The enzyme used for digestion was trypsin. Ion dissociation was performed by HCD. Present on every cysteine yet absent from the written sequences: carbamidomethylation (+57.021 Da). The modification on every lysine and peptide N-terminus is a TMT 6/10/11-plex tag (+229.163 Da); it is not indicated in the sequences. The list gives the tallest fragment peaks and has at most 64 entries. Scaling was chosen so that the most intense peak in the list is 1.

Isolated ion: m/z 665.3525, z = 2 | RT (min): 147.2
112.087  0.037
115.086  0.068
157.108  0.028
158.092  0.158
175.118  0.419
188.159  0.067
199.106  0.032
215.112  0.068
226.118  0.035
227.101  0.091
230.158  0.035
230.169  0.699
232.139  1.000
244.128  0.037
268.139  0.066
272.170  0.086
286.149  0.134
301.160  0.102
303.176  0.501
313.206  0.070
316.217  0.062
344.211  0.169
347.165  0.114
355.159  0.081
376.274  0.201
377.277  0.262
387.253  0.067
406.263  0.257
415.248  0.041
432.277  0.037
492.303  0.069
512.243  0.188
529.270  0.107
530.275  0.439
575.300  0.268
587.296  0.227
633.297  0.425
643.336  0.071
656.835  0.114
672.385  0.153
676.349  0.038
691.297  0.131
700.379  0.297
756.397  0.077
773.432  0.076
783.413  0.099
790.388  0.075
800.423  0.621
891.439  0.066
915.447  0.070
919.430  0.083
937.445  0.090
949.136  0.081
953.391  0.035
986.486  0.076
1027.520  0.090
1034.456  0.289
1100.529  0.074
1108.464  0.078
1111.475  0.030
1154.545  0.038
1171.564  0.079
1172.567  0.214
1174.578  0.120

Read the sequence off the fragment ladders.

The neutral mass of the precursor (m/z 665.3525, 2+) is 1328.690 Da.

y ions, from the C-terminus, starting at water plus a proton (19.018):
y1 175.118: +156.100 = R
y2 303.176: +128.058 = Q
y4 529.270: +226.094 = a gap that fits E + P (order open)
y 800.423: +271.153 = a stretch that the mass alone does not identify
y 915.447: +115.024 = D
y 986.486: +71.039 = A
Going from the last y ion to the whole peptide (MH+): 343.21 = N with the terminal +229.16

b ladder (N-terminus first), start = proton (1.007):
b1 344.211: +343.204 = N with the terminal +229.16
b2 415.248: +71.037 = A
b3 530.275: +115.027 = D
b4 587.296: +57.021 = G
b5 700.379: +113.083 = L/I
b 1027.520: +327.141 = a stretch that the mass alone does not identify
Beyond the last b ion, up to the whole peptide (MH+, less water): 284.17 = a gap that fits Q + R (order open)

The complement of y 529.270 lies 101.06 from b 700.379: T

From these steps alone: NADGLT<226.094>QR. L = Leu or Ile.

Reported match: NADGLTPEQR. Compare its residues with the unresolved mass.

226.094 = PE (calculated 226.095)
The whole peptide comes to 1328.689 Da, against 1328.690 measured.

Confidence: almost certain
Assigned peaks: 112.09 immonium R-NH3 | 157.11 y(1)-H2O | 158.09 y(1)-NH3 | 175.12 y(1) | 230.17 intact tag | 286.15 y(2)-NH3 | 303.18 y(2) | 316.22 a(1) | 344.21 b(1) | 355.16 internal PEQ | 387.25 a(2) | 415.25 b(2) | 512.24 y(4)-NH3 | 529.27 y(4) | 530.28 b(3) | 587.30 b(4) | 656.84 parent-NH3 2+ | 672.39 a(5) | 700.38 b(5) | 783.41 b(6)-H2O | 800.42 y(7) | 915.45 y(8) | 986.49 y(9) | 1027.52 b(8)